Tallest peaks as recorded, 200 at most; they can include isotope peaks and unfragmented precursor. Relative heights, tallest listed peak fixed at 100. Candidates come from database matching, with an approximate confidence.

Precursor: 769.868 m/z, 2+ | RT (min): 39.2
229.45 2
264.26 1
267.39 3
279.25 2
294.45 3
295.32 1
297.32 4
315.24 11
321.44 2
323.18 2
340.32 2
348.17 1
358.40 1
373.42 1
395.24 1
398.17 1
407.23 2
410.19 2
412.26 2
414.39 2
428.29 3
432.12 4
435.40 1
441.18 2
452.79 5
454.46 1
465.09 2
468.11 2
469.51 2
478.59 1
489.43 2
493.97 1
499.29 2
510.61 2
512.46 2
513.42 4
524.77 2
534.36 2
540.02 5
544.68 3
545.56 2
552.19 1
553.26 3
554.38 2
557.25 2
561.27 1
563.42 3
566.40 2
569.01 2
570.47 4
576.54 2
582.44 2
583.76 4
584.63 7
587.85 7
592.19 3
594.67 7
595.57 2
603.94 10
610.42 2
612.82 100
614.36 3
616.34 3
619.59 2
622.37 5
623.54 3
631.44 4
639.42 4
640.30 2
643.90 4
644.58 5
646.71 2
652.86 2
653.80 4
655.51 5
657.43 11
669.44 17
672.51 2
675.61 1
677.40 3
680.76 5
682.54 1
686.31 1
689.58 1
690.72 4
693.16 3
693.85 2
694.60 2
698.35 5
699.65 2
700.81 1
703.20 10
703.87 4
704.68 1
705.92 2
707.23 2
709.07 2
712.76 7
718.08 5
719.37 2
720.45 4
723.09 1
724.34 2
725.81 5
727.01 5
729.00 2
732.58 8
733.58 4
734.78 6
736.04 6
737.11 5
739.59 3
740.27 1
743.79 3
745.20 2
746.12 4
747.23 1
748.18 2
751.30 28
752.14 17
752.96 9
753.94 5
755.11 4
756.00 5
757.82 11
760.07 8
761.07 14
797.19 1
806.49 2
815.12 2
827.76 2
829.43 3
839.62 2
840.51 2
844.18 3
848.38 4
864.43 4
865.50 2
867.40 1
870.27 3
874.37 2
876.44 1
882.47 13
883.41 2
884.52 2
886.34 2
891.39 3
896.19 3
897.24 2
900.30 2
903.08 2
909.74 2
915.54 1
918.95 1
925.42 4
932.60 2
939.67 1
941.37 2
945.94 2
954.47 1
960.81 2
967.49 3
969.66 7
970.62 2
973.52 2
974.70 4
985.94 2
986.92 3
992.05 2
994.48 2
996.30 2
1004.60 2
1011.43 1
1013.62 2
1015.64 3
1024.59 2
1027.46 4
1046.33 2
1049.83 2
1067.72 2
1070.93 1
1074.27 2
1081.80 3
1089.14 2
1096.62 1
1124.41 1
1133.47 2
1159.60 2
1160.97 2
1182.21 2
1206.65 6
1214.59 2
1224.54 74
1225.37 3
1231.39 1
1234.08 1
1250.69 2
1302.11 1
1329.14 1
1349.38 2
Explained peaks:
y5	698.35
y7	882.47
y11	1224.54
y11++	612.82
y12++	669.44
b3	315.24
b7	657.43
b10	1027.46
y7-H2O	864.43
y11-H2O	1206.65
y11-H2O++	603.94
b6-NH3	553.26
b7-H2O	639.42
p-H2O++	761.07
b7-H2O iso1	640.30
y7 iso1	883.41
y11 iso1	1225.37
Peptide candidates:
* NSLPGTSPSWM[Oxidation]AFK - secure, 99%
PTMs: oxidation on M11
Theoretical neutral mass: 1537.7235 Da
Cleavages seen: 5 of 13
Observed mass: 1537.721 Da
Order not fixed by the main ion series: N1-S2, P4-S7, P8-S9, M11-K14

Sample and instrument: organism=Verticillium longisporum. Experimental condition: strain: Vl43; material: culture supernatant (exoproteome); medium: simulated xylem medium; time: 4 days in test medium after 4 days pre-culture. For digestion, trypsin was used. For these measurements the instrument was LTQ Orbitrap Velos and fragmentation was done by CID. Fragment m/z values are accurate only to about 0.5.